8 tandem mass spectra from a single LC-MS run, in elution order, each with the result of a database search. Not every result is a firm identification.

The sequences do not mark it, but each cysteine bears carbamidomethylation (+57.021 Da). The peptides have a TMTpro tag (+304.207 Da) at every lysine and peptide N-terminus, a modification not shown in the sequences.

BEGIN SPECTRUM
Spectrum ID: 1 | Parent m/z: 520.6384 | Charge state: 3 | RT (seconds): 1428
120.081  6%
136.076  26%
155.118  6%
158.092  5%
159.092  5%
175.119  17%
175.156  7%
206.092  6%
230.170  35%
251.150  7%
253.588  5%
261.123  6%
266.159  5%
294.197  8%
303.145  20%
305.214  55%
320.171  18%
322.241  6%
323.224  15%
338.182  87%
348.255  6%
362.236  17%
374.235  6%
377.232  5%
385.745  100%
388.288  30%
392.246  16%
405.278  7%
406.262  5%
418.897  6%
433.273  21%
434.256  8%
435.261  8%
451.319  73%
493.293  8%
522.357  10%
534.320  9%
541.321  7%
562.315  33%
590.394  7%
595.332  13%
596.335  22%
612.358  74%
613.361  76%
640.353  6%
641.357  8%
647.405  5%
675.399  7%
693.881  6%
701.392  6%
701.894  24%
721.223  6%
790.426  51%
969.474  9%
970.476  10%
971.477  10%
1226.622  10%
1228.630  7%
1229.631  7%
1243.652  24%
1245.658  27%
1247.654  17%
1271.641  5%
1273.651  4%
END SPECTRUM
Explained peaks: 136.08 is immonium Y | 305.21 is intact tag | 362.24 is b(1) | 377.23 is y(3)-NH3^2 | 385.75 is y(3)^2 | 405.28 is a(2) | 433.27 is b(2) | 434.26 is y(4)-H2O^2 | 451.32 is y(1) | 534.32 is a(3) | 562.32 is b(3) | 590.39 is y(2)-NH3 | 647.41 is a(4) | 675.40 is b(4) | 790.43 is b(5)
Assignment: GAELDYRK
P(correct): 80%
Also possible: another sequence or form, 20%

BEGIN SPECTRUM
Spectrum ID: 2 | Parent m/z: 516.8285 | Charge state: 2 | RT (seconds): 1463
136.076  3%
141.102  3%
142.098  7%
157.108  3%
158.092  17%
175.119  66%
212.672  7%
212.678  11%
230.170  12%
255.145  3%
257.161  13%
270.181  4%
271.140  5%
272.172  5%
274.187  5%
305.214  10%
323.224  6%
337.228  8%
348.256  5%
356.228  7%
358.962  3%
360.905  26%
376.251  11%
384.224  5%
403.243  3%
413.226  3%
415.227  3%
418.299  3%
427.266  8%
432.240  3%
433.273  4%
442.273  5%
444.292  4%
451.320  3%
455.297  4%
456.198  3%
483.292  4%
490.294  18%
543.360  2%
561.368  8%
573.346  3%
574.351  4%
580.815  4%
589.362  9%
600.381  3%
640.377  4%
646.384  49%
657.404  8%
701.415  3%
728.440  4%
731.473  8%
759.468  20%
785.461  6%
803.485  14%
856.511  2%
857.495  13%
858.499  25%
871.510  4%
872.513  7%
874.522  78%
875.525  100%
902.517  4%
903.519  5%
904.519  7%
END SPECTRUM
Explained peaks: 157.11 is y(1)-H2O | 158.09 is y(1)-NH3 | 175.12 is y(1) | 257.16 is y(2)-NH3 | 270.18 is internal VGL | 271.14 is internal GGVG | 274.19 is y(2) | 305.21 is intact tag | 348.26 is a(1) | 376.25 is b(1) | 427.27 is y(4)-NH3 | 433.27 is b(2) | 444.29 is y(4) | 490.29 is b(3) | 543.36 is y(5) | 561.37 is a(4) | 589.36 is b(4) | 600.38 is y(6) | 640.38 is y(7)-NH3 | 646.38 is b(5) | 657.40 is y(7) | 731.47 is a(6) | 759.47 is b(6)
Assignment: AGGVGLVR
P(correct): 95%
Theoretical neutral mass: 1031.6412 Da
Precursor error: +1.2 ppm
Bonds covered: 7 of 7

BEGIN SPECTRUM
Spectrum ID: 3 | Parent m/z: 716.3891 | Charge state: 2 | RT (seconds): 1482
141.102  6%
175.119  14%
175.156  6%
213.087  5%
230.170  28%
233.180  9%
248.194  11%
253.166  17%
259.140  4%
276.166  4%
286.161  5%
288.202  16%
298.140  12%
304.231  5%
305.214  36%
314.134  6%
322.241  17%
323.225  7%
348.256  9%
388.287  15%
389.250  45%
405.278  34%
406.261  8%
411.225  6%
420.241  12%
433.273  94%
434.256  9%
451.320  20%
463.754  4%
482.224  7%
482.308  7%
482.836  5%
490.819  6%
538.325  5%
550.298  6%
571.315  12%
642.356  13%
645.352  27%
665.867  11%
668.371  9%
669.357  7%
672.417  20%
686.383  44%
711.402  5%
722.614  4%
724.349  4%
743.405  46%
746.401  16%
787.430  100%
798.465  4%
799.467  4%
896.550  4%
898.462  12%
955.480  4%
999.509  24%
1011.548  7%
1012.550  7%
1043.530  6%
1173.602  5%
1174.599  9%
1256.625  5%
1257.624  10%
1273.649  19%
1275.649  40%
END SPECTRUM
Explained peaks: 213.09 is internal PD | 259.14 is y(2)-NH3 | 276.17 is y(2) | 286.16 is y(5)-H2O^2 | 298.14 is internal PAE | 305.21 is intact tag | 314.13 is internal PDT | 389.25 is y(3) | 405.28 is a(1) | 411.23 is internal PAEL | 433.27 is b(1) | 482.22 is internal PDTPA | 571.32 is y(5)-H2O | 645.35 is b(3) | 668.37 is y(6)-H2O | 669.36 is y(6)-NH3 | 686.38 is y(6) | 746.40 is b(4) | 787.43 is y(7) | 999.51 is y(9) | 1043.53 is b(7)
Assignment: QPDTPAELRT
P(correct): 50%
Also possible: another sequence or form, 50%

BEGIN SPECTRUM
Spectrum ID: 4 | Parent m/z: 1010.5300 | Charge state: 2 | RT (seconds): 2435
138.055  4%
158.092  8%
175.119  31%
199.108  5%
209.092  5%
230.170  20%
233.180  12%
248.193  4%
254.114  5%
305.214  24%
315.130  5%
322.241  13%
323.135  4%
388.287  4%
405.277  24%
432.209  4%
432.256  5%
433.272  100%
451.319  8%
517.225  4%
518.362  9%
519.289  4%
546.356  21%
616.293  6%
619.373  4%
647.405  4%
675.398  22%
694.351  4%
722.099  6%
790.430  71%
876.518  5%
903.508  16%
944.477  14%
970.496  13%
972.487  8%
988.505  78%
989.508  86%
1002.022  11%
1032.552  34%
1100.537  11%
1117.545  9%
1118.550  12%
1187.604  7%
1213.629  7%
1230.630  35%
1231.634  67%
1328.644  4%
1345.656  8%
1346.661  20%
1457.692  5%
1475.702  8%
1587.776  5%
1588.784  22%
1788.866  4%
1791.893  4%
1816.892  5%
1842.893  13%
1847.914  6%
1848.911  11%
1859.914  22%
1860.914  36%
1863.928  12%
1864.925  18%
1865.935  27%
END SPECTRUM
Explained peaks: 158.09 is y(1)-NH3 | 175.12 is y(1) | 199.11 is internal PT | 305.21 is intact tag | 405.28 is a(1) | 432.26 is y(4) | 433.27 is b(1) | 517.23 is internal PSSSSA | 518.36 is a(2) | 519.29 is y(5) | 546.36 is b(2) | 647.41 is a(3) | 675.40 is b(3) | 790.43 is b(4) | 903.51 is b(5) | 970.50 is y(10)-H2O | 988.51 is y(10) | 989.51 is y(10) iso1 | 1002.02 is precursor-NH3^2 | 1032.55 is b(6) | 1117.55 is y(11) | 1118.55 is y(11) iso1 | 1213.63 is b(8)-NH3 | 1345.66 is y(13) | 1587.78 is y(15)
Assignment: QLEDIEPTPSSSSAVR
P(correct): 99%
Theoretical neutral mass: 2019.0445 Da
Precursor error: +0.5 ppm
Bonds covered: 9 of 15

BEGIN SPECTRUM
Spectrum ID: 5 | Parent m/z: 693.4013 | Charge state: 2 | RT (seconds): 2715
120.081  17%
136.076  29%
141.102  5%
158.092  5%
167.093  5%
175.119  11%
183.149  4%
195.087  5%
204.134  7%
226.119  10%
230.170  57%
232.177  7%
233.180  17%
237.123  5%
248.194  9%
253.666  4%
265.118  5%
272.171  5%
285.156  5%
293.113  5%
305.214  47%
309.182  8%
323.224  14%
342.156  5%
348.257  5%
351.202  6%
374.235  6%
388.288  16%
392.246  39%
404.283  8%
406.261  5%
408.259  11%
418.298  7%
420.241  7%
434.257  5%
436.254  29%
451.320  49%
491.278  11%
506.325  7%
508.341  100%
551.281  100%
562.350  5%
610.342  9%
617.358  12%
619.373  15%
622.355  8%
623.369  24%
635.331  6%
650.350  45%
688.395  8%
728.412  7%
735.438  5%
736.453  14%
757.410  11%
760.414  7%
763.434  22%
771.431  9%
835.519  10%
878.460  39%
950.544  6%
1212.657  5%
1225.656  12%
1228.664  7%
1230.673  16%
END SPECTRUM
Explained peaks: 305.21 is intact tag | 408.26 is a(1) | 436.25 is b(1) | 451.32 is y(1) | 508.34 is y(2) | 551.28 is b(2) | 622.36 is a(3) | 623.37 is y(3) | 650.35 is b(3) | 735.44 is a(4) | 736.45 is y(4) | 763.43 is b(4) | 835.52 is y(5) | 878.46 is b(5) | 950.54 is y(6)
Assignment: MDVIDGK
P(correct): 90%
Theoretical neutral mass: 1384.7881 Da
Precursor error: -0.1 ppm
Bonds covered: 6 of 6

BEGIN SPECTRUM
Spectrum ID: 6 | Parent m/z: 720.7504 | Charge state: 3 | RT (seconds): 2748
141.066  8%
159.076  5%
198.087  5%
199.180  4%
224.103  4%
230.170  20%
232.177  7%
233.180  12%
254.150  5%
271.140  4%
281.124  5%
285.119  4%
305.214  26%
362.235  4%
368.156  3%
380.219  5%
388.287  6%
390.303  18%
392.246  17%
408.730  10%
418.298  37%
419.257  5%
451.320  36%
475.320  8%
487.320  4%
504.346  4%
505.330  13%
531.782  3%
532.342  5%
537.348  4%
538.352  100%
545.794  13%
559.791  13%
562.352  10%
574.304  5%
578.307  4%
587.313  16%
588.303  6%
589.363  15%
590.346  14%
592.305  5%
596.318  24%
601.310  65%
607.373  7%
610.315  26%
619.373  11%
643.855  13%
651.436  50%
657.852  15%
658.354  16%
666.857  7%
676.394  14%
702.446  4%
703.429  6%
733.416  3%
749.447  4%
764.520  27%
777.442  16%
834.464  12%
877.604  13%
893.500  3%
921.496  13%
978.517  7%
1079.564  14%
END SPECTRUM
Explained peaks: -
Assignment: no reliable match

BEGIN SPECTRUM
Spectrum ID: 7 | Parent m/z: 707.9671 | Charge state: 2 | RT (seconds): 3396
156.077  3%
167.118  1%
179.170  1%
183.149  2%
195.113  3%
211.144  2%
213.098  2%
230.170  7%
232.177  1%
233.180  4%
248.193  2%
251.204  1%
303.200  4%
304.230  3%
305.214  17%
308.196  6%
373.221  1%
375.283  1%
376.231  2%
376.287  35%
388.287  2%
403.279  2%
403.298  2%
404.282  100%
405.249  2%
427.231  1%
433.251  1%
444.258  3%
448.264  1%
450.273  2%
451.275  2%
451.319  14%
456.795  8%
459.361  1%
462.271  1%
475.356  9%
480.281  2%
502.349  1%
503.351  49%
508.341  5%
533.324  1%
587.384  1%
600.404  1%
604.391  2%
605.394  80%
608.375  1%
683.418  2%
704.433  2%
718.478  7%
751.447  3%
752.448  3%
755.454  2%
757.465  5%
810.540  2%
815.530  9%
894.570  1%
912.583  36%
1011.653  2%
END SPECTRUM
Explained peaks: -
Assignment: no peptide assigned

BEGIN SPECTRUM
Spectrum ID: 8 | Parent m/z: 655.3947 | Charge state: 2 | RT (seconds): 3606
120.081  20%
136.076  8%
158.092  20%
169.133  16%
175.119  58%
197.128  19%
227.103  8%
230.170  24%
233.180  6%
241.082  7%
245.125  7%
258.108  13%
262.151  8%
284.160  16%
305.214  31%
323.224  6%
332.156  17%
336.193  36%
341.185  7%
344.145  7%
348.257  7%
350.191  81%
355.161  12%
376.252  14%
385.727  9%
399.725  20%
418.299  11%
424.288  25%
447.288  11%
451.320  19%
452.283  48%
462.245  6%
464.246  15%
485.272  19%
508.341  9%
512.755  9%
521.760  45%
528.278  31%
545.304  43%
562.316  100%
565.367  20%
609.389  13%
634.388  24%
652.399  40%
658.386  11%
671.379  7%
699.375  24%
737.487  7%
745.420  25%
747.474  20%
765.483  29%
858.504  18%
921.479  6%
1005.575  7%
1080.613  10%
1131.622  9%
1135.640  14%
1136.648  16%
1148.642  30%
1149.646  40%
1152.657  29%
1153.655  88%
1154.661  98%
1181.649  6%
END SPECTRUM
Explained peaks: 120.08 is immonium F | 158.09 is y(1)-NH3 | 175.12 is y(1) | 245.13 is y(2)-NH3 | 262.15 is y(2) | 284.16 is internal PVS | 305.21 is intact tag | 332.16 is y(3)-NH3 | 424.29 is a(1) | 452.28 is b(1) | 528.28 is y(5)-NH3 | 545.30 is y(5) | 565.37 is b(2) | 634.39 is b(3)-H2O | 652.40 is b(3) | 658.39 is y(6) | 737.49 is a(4) | 745.42 is y(7) | 747.47 is b(4)-H2O | 765.48 is b(4) | 858.50 is y(8)
Assignment: FISIPVSSR
P(correct): 90%
Theoretical neutral mass: 1308.7726 Da
Precursor error: +1.7 ppm
Bonds covered: 6 of 8

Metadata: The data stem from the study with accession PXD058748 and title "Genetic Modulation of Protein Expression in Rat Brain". Species: Rattus norvegicus. Brain proteomes of two parental rat strains and 29 HXB/BXH recombinant inbred strains were profiled by TMT-based proteomics to map genetic regulation of protein expression. Runs are fractions of pooled TMT-labelled samples, so individual strains are mixed within each run. Recorded for this sample: material: whole brain. The digest was prepared with trypsin. The mass spectrometer used was Orbitrap Fusion, with HCD as the fragmentation method.